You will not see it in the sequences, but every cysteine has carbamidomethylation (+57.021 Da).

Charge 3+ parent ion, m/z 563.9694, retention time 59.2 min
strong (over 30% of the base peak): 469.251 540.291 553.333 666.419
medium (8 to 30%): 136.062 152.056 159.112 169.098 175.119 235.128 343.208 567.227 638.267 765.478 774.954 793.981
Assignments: 169.098 is internal PA; 175.119 is y1; 235.128 is y5-H3PO4 2+; 343.208 is y3; 469.251 is y5-H3PO4; 540.291 is y6-H3PO4; 553.333 is internal PAVTLA; 567.227 is y5; 638.267 is y6; 666.419 is b7; 765.478 is b8
Proposed peptide: IPAVTLAVTSVAGS(+79.97)PAR - 90%
Mods: phosphorylation on S14; Monoisotopic mass: 1688.8862 Da; Precursor mass error: +0.1 ppm; Share of listed intensity explained: 87%; Bonds covered: 6 of 16; Protein: Microtubule cross-linking factor 1 (MTCL1, Q9Y4B5); Protein positions: 183-199; Taxon: Homo sapiens

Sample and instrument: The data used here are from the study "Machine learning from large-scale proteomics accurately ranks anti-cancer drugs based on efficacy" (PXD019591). Source organism: Homo sapiens. Experimental condition: material: cancer cell line. Enzymatic digestion was performed using trypsin. Which instrument? Q Exactive Plus.